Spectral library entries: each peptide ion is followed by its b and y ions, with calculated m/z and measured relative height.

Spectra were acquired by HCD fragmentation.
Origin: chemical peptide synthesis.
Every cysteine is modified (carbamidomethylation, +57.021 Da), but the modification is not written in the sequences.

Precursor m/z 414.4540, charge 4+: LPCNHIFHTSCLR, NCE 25
175.119(3) "y1" | 211.144(3) "b2" | 288.203(2) "y2" | 311.642(3) "b5++" | 318.660(1) "y5++" | 387.190(6) "y6++"
448.234(4) "y3" | 460.724(4) "y7++" | 482.224(8) "y11+++" | 494.232(1) "b12+++" | 510.248(1) "b8++" | 514.575(100) "y12+++"
517.266(3) "y8++" | 535.266(7) "y4" | 585.795(3) "y9++" | 622.277(4) "b5" | 636.313(12) "y5" | 642.817(5) "y10++"
722.832(9) "y11++" | 773.372(4) "y6" | 882.429(1) "b7" | 920.441(3) "y7" | 1033.525(1) "y8"

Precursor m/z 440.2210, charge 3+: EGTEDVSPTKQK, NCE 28
147.113(7) "y1" | 187.071(5) "b2" | 202.137(1) "y3++" | 252.661(1) "y4++" | 275.171(6) "y2" | 288.119(1) "b3"
301.187(55) "y5++" | 344.703(80) "y6++" | 394.237(34) "y7++" | 403.266(8) "y3" | 451.751(100) "y8++" | 504.314(14) "y4"
516.272(54) "y9++" | 532.189(4) "b5" | 566.796(17) "y10++" | 595.307(12) "y11++" | 601.367(69) "y5" | 631.257(2) "b6"
688.399(37) "y6" | 787.467(4) "y7" | 902.494(4) "y8" | 1031.537(1) "y9"

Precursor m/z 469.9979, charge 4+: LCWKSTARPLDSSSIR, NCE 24
175.119(5) "y1" | 188.121(3) "y3++" | 231.637(2) "y4++" | 274.122(16) "b2" | 275.153(4) "y5++" | 288.203(5) "y2"
294.652(2) "b4++" | 375.235(23) "y3" | 443.564(10) "b11+++" | 460.201(2) "b3" | 462.267(12) "y4" | 472.575(2) "b12+++"
473.263(5) "y13+++" | 502.261(2) "b8++" | 515.786(3) "y9++" | 535.290(75) "y14+++" | 549.299(9) "y5" | 551.304(15) "y10++"
568.291(2) "b15+++" | 588.296(4) "b4" | 588.633(100) "y15+++" | 601.828(8) "y11++" | 607.329(6) "b10++" | 645.344(30) "y12++"
664.843(19) "b11++" | 708.359(13) "b12++" | 751.875(2) "b13++"

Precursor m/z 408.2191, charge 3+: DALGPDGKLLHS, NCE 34
106.050(12) "y1" | 187.071(46) "b2" | 243.109(44) "y2" | 300.155(3) "b3" | 327.700(12) "y6++" | 356.193(12) "y3"
385.214(6) "y7++" | 433.740(67) "y8++" | 462.251(100) "y9++" | 469.277(12) "y4" | 518.793(11) "y10++" | 597.372(4) "y5"
654.393(19) "y6" | 769.420(21) "y7" | 866.473(4) "y8" | 867.457(2) "b9" | 923.495(6) "y9"

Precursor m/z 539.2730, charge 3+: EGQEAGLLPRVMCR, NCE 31
175.119(7) "y1" | 187.071(1) "b2" | 315.130(3) "b3" | 409.710(15) "y6++" | 466.252(24) "y7++" | 522.794(11) "y8++"
551.305(100) "y9++" | 586.823(81) "y10++" | 651.344(52) "y11++" | 715.374(5) "y12++" | 743.885(8) "y13++"

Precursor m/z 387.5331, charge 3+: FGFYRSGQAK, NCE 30
147.113(26) "y1" | 202.119(1) "y4++" | 205.097(11) "b2" | 218.150(14) "y2" | 323.685(2) "y6++" | 403.230(1) "y4"
405.217(15) "y7++" | 478.751(25) "y8++" | 490.262(5) "y5" | 507.262(100) "y9++" | 646.363(3) "y6" | 809.426(6) "y7"
943.442(1) "b8"

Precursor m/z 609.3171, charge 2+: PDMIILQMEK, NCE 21
147.113(20) "y1" | 213.087(52) "b2" | 344.127(52) "b3" | 407.196(8) "y3" | 457.212(55) "b4" | 535.254(24) "y4"
570.296(30) "b5" | 648.339(56) "y5" | 683.380(15) "b6" | 761.423(100) "y6" | 811.438(7) "b7" | 874.507(42) "y7"
1005.547(53) "y8" | 1071.521(9) "b9" | 1120.574(30) "y9"

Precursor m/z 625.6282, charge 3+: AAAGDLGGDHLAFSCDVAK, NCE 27
143.081(44) "b2" | 147.113(8) "y1" | 214.119(10) "b3" | 218.150(7) "y2" | 271.140(3) "b4" | 317.218(5) "y3"
340.158(2) "y6++" | 386.167(5) "b5" | 499.251(2) "b6" | 574.282(5) "y10++" | 660.306(4) "y12++" | 679.308(7) "y6"
688.817(43) "y13++" | 745.359(24) "y14++" | 802.872(14) "y15++" | 826.376(11) "y7" | 831.383(64) "y16++" | 865.380(2) "b10"
866.902(100) "y17++" | 897.413(11) "y8" | 902.420(11) "y18++" | 1010.498(3) "y9" | 1147.556(1) "y10"

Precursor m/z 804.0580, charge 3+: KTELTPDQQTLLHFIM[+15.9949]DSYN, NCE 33
133.061(100) "y1" | 180.100(1) "b3++" | 230.150(4) "b2" | 296.124(28) "y2" | 359.193(5) "b3" | 383.156(1) "y3"
393.206(1) "b7++" | 457.235(2) "b8++" | 472.277(9) "b4" | 521.264(2) "b9++" | 571.788(3) "b10++" | 573.324(26) "b5"
628.330(1) "b11++" | 684.872(1) "b12++" | 753.402(16) "b13++" | 785.404(9) "b7" | 826.936(16) "b14++" | 883.478(9) "b15++"
913.463(4) "b8" | 956.995(6) "b16++" | 1014.509(8) "b17++" | 1041.521(2) "b9" | 1058.025(4) "b18++" | 1142.569(1) "b10"
1255.653(2) "b11" | 1368.737(3) "b12"